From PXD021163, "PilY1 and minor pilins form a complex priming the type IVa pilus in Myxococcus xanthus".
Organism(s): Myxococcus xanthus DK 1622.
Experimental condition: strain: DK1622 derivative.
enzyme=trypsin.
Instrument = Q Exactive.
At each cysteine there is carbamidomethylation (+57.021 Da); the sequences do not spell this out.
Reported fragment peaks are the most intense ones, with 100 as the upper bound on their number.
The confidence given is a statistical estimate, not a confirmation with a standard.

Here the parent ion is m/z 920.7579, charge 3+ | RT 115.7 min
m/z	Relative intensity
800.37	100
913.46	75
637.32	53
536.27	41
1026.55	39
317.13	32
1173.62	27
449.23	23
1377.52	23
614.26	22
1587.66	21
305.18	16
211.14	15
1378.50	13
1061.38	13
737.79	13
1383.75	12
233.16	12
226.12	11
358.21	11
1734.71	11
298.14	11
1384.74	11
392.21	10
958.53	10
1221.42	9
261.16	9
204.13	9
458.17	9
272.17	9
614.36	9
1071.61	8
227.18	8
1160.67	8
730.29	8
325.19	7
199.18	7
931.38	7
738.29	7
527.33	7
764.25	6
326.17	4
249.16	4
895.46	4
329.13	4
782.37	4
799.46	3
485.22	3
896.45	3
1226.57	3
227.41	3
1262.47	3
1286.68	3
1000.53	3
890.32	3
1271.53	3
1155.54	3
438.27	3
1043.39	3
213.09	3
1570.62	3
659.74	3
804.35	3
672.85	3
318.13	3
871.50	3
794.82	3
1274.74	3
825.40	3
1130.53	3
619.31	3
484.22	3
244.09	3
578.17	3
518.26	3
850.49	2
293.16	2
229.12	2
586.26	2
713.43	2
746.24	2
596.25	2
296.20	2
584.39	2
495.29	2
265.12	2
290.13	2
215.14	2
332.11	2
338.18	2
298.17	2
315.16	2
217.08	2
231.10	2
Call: GVCPAEWMDSEDPLFILYTSGSTGK
Confidence: 0.99
Error: +2.2 ppm; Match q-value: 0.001; Protein: Acetyl-coenzyme A synthetase (acsA, Q1D030); Residues: 245-269; Taxon: Myxococcus xanthus; Order not shown by the fragments: G1-C3, P4-A5, W7-M8, D9-E11, P13-L14, G24-K25
Fragment ions:
199.18,int IL-CO
204.13,y2
211.14,int PL
213.09,int DP
217.08,int SE
227.18,int IL
233.16,int LF-CO
261.16,int LF
265.12,int YT
290.13,int WM-CO
298.14,int PAE
305.18,y3
317.13,b3
318.13,int WM
326.17,int DPL
329.13,int CPA
332.11,int DSE
358.21,int PLF
392.21,y4
449.23,y5
458.17,int CPAE
484.22,int PAEW
485.22,b5
518.26,y6-H2O
536.27,y6
586.26,a6
596.25,b6-H2O
614.26,b6
619.31,y7-H2O
637.32,y7
730.29,int PAEWMD
782.37,y8-H2O
800.37,y8
895.46,y9-H2O
913.46,y9
931.38,b8
1026.55,y10
1173.62,y11
1262.47,b11
1377.52,b12
1383.75,y13
1587.66,b14
1734.71,b15